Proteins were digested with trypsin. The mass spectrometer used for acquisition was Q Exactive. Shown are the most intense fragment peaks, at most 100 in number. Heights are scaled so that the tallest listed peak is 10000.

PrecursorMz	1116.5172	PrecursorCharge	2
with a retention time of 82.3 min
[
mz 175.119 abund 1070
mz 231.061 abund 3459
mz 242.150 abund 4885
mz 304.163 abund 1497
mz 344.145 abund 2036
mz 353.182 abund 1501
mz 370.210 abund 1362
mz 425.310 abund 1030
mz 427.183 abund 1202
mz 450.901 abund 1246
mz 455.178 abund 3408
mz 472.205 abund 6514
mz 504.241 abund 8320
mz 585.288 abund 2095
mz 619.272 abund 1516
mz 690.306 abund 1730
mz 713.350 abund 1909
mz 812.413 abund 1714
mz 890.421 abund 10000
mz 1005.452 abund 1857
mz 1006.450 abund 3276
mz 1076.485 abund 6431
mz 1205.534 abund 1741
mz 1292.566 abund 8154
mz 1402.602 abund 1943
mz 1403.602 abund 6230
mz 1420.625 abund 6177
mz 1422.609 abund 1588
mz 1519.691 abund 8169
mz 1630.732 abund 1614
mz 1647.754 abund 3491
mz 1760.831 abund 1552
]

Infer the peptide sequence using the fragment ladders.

The neutral mass is 2231.020 Da for the 2+ precursor at m/z 1116.5172.

The y series goes from the C-terminus, and its starting value is water plus a proton (19.018):
y1 175.119: +156.101 = R
y2 304.163: +129.044 = E
y4 504.241: +200.078 = a gap, perhaps A + E
y5 619.272: +115.031 = D
y6 690.306: +71.034 = A
y8 890.421: +200.115 = a gap, perhaps L/I + S, or T + V
y9 1005.452: +115.031 = D
y10 1076.485: +71.033 = A
y11 1205.534: +129.049 = E
y12 1292.566: +87.032 = S
y13 1420.625: +128.059 = Q
y14 1519.691: +99.066 = V
y15 1647.754: +128.063 = Q
y16 1760.831: +113.077 = L/I
Final y -> MH+: 471.20 = a stretch that the mass alone does not identify

We read the b series from the N-terminus, starting from a proton (1.007):
b2 231.061: +230.054 = a mass that would fit D + D
b3 344.145: +113.084 = L/I
b4 472.205: +128.060 = Q
b5 585.288: +113.083 = L/I
b6 713.350: +128.062 = Q
b7 812.413: +99.063 = V

These steps get as far as [230.054]LQLQVQSEAD[200.115]AD[200.078]ER, leaving the gaps open. I and L are not distinguished.

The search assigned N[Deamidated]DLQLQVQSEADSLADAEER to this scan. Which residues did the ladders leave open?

230.054 = N[Deamidated]D (calculated 230.054)
200.115 = SL (calculated 200.116)
200.078 = AE (calculated 200.080)
Total: 2231.019 Da calculated, 2231.020 Da from the precursor.

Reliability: probable
Interpreted peaks: y1 = 175.119, b2 = 231.061, internal LQ = 242.150, y2 = 304.163, b3 = 344.145, internal QLQ = 370.210, b4-NH3 = 455.178, b4 = 472.205, y4 = 504.241, b5 = 585.288, y5 = 619.272, y6 = 690.306, b6 = 713.350, b7 = 812.413, y8 = 890.421, y9 = 1005.452, y10 = 1076.485, y11 = 1205.534, y12 = 1292.566, y13-H2O = 1402.602, y13-NH3 = 1403.602, y13 = 1420.625, y14 = 1519.691, y15-NH3 = 1630.732, y15 = 1647.754, y16 = 1760.831